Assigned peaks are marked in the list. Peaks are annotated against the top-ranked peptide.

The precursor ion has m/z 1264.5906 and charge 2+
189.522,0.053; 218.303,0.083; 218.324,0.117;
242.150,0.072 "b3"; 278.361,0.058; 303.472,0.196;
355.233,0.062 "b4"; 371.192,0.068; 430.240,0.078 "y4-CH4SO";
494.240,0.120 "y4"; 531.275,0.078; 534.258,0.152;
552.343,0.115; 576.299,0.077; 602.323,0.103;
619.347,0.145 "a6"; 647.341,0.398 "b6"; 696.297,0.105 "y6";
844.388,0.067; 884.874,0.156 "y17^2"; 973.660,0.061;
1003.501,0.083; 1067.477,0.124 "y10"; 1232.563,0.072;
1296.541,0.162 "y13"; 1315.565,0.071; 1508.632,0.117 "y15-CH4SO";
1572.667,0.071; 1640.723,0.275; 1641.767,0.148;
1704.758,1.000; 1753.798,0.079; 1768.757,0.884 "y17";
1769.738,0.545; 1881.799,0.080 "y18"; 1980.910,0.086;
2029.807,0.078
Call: AIGLEYLPVEM(ox)GGDNGSLSDAM(ox)TR
Conf.: good, 90%
Monoisotopic mass: 2527.1571 Da | Intensity explained: 40% | Cleavages seen: 8 of 23 | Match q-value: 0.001 | Protein's organism: Drosophila melanogaster | Precursor neutral mass: 2527.167 Da | Order not shown by the fragments: A1-G3, E5-Y6, P8-M11, G12-D14, N15-L18, S19-D20, A21-R24

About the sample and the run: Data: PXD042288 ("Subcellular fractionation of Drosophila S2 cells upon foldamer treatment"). The sample was obtained from Drosophila melanogaster. Sample details: material: cultured cells; medium: Schneider's Drosophila medium; time: 48 h. Protease: trypsin. For these measurements the instrument was Q Exactive HF and fragmentation was done by HCD.